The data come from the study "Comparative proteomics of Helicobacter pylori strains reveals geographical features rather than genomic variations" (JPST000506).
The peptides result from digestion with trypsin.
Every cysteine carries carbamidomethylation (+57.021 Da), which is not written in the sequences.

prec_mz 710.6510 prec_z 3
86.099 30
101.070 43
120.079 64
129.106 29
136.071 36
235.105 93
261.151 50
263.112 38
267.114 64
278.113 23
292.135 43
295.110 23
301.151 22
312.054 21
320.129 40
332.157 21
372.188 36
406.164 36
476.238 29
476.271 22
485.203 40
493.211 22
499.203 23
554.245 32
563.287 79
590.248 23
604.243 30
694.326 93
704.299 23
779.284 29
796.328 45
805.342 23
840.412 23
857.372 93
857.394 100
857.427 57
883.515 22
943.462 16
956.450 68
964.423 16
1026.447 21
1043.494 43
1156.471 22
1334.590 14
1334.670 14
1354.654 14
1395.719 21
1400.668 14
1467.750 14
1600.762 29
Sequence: DFGFSNQYQSVYMSSQNK 99%
Intensity explained: 54% | Precursor neutral mass: 2128.931 Da
Annotated peaks:
| m/z | ion |
|---|---|
| 261.151 | y2 |
| 476.238 | y4 |
| 563.287 | y5 |
| 694.326 | y6 |
| 857.372 | y7 |
| 956.450 | y8 |
| 1043.494 | y9 |
| 1334.590 | y11 |
| 320.129 | b3 |
| 796.328 | b7 |
| 372.188 | y3-NH3 |
| 1026.447 | y9-NH3 |
| 779.284 | b7-NH3 |
| 1156.471 | b10-H2O |
| 235.105 | a2 |
| 292.135 | a3 |
| 267.114 | YM-CO internal |
| 295.110 | YM internal |
| 101.070 | immonium Q |
| 120.079 | immonium F |